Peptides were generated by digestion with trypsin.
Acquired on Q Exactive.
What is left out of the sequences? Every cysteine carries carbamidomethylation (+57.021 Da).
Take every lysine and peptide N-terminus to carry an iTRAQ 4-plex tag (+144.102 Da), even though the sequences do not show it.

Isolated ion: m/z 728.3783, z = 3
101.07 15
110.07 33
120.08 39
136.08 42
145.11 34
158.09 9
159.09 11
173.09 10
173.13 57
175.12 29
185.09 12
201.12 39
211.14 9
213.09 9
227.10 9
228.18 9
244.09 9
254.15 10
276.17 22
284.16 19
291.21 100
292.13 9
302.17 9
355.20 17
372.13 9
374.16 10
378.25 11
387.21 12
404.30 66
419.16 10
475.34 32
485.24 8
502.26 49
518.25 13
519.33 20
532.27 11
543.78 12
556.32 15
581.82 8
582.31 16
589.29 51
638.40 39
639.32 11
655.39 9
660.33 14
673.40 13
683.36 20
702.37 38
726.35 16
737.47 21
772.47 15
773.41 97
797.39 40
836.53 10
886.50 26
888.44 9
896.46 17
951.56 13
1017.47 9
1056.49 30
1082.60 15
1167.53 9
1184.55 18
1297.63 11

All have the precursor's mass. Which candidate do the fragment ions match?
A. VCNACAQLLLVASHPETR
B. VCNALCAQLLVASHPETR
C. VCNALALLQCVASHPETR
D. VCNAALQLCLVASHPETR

Chosen: C (VCNALALLQCVASHPETR). The b and y ion matches total 9 for A, 10 for B, 15 for C and 11 for D.

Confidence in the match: confident
Peak labels: [(773.41, "b6"), (589.29, "b4"), (502.26, "y4"), (797.39, "y7"), (702.37, "b5"), (145.11, "whole tag"), (110.07, "imm. H"), (1056.49, "y9"), (175.12, "y1"), (886.50, "b7"), (276.17, "y2"), (1184.55, "y10"), (896.46, "y8"), (726.35, "y6"), (101.07, "imm. Q"), (518.25, "b3"), (639.32, "y5"), (1297.63, "y11"), (158.09, "y1-NH3"), (1167.53, "y10-NH3"), (485.24, "y4-NH3")]